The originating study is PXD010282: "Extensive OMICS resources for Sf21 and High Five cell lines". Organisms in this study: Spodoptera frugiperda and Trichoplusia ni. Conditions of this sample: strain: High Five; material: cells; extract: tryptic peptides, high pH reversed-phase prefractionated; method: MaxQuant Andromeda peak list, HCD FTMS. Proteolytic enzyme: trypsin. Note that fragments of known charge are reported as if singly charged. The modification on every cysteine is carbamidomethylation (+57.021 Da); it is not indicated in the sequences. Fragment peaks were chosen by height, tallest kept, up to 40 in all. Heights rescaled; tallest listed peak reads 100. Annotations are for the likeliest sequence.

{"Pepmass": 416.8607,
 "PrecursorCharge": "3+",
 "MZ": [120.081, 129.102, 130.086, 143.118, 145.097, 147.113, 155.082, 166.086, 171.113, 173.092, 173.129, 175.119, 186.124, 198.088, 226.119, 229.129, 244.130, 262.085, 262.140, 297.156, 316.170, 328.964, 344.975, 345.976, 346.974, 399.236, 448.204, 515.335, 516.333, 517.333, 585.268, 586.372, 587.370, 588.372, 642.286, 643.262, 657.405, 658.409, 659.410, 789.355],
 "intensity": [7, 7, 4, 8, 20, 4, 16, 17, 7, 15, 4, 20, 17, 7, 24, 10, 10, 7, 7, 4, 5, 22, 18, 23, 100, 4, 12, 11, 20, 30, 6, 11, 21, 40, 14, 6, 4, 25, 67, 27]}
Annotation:
789.355 y7
642.286 y6
448.204 y4
244.130 y2-H2O
262.140 y2
129.102 y1-H2O
120.081 imm(F)
585.268 y5
147.113 y1
297.156 b3-CH4SO
130.086 y1-NH3
Possible peptides:
1. VM(ox)NVFGHGEDK (0.90)
Calculated monoisotopic mass: 1247.5605 Da | Precursor error: -0.2 ppm | Intensity explained: 15% | Source protein: Ankyrin-1-like isoform X1 (LOC113497879, A0A7E5VYS0) | Location: 1496-1506 | Taxon: Trichoplusia ni